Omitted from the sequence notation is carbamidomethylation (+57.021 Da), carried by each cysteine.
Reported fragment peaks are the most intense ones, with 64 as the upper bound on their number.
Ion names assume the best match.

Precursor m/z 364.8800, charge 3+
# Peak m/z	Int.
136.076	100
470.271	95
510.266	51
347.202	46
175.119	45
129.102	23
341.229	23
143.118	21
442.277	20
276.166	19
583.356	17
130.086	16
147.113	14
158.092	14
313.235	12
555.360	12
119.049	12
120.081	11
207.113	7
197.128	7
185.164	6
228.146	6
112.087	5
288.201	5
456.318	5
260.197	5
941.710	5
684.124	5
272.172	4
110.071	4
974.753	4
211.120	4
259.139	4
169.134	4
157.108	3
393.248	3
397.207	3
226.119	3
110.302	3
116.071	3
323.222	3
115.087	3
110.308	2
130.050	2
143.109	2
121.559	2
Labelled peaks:
- 175.119: y1
- 276.166: y2
- 347.202: y3
- 510.266: y4
- 228.146: b2
- 341.229: b3
- 470.271: b4
- 583.356: b5
- 157.108: y1-H2O
- 158.092: y1-NH3
- 259.139: y2-NH3
- 211.120: b2-NH3
- 323.222: b3-H2O
- 313.235: a3
- 442.277: a4
- 555.360: a5
- 112.087: Imm-R-NH3
- 136.076: Imm-Y
Possible identities: {"RALEIYATR": "probable, 90%"}
Calculated monoisotopic mass: 1091.6087 Da
Mass error: +8.6 ppm
Cleavages seen: 7 of 8
Precursor neutral mass: 1091.618 Da
Stretches of unproven order: R1-A2

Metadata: This one is from Homo sapiens. Digestion of the proteins employed trypsin. Fragmentation type: HCD.